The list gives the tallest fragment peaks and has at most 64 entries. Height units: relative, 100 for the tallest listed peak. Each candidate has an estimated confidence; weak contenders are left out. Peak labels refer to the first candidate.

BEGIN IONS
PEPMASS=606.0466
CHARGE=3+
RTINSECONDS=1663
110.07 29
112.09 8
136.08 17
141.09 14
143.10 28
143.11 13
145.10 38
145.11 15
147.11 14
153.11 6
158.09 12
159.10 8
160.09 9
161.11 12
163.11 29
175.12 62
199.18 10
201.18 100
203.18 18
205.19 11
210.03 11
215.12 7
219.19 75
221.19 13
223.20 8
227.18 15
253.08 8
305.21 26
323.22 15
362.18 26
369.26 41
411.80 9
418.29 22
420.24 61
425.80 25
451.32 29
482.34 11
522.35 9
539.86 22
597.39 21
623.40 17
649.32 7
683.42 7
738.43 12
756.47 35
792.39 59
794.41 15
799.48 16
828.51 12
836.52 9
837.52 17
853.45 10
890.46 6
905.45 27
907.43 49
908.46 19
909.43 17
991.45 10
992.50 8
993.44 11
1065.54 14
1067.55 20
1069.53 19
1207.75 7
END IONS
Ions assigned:
mz,ion
451.32,y1
522.35,y2
623.40,y3
738.43,y4
853.45,y5
369.26,b1^2
425.80,b2^2
482.34,b3^2
539.86,b4^2
683.42,b7^2
Peptide: (+304.21)-K(+304.21)LLDDTAK(+304.21) (90%)
PTMs: an iTRAQ 8-plex tag on the N-terminus, an iTRAQ 8-plex tag on K1 and an iTRAQ 8-plex tag on K8
Calculated mass: 1815.1234 Da
Bonds covered: 7 of 7
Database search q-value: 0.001
Precursor neutral mass: 1815.118 Da
Stretches of unproven order: none

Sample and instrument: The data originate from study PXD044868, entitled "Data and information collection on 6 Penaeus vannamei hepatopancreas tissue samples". Sample source (organism): Penaeus vannamei. The sample: material: hepatopancreas; treatment: white spot syndrome virus infection; time: 12 h post infection. Protease for the digest: trypsin. Acquisition instrument: Q Exactive HF.